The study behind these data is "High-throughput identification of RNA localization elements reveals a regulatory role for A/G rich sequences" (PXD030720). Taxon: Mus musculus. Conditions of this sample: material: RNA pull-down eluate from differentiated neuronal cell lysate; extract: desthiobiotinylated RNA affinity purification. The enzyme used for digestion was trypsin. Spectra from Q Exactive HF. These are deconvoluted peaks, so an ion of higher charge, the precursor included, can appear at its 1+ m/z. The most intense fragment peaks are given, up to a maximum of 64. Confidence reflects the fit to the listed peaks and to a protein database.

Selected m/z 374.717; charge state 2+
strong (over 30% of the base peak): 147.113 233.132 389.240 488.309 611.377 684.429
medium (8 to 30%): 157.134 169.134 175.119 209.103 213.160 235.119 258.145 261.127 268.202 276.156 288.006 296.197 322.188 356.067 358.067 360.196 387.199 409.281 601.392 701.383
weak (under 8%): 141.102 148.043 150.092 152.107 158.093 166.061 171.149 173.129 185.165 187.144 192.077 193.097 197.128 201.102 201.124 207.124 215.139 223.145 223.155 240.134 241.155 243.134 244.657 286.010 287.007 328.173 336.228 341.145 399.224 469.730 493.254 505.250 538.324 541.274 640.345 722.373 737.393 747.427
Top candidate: M(+15.99)IVIASV
Match probability: 0.95
PTMs: oxidation on M1 | Chemical formula: C33H61N7O10S | Calculated mass: 747.4201 Da | Intensity explained: 33% | Backbone bonds with an ion: 4 of 6 | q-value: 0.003 | Protein's organism: Mus musculus | Peptide ends: one end was not made by the enzyme
Explained peaks: y5 488.31, y4 389.24, a2 233.13, y3-H2O 258.15, y3 276.16, b3 360.20, b2 261.13, y6 601.39, b3-CH4SO 296.20, b4-CH4SO 409.28, b2-CH4SO 197.13